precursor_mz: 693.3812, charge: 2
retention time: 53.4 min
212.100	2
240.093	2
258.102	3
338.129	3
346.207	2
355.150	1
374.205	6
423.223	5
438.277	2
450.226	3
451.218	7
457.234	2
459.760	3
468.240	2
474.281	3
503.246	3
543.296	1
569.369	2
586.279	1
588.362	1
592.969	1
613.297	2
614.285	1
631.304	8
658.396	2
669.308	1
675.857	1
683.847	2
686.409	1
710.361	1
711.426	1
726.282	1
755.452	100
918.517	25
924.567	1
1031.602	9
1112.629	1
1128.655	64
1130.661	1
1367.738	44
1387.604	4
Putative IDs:
1) QEPLYPALRLW 99%
PTMs: none; Molecular formula: C67H100N16O16; Precursor mass error: -1.8 ppm; Matched intensity: 77%; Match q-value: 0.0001; From protein: Tripartite motif-containing protein 14 (TRIM14, Q14142); Order taken from the database: Q1-E2, A7-L8, R9-W11
Peak labels: 474.281 (y3) | 658.396 (y5) | 755.452 (y6) | 918.517 (y7) | 459.760 (y7++) | 1031.602 (y8) | 1128.655 (y9) | 258.102 (b2) | 355.150 (b3) | 468.240 (b4) | 631.304 (b5) | 240.093 (b2-H2O) | 338.129 (b3-NH3) | 450.226 (b4-H2O) | 451.218 (b4-NH3) | 613.297 (b5-H2O) | 614.285 (b5-NH3) | 710.361 (b6-H2O) | 374.205 (internal-PLY) | 438.277 (internal-PALR) | 503.246 (internal-EPLY)

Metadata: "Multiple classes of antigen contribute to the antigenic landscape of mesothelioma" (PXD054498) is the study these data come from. Derived from Homo sapiens. Experimental condition: material: pleural effusion cells; clinical group: epithelioid malignant pleural mesothelioma; extract: HLA class I peptides (W6/32 immunoprecipitation). The workflow contained no protease digestion step. Instrument = Bruker Daltonics timsTOF series.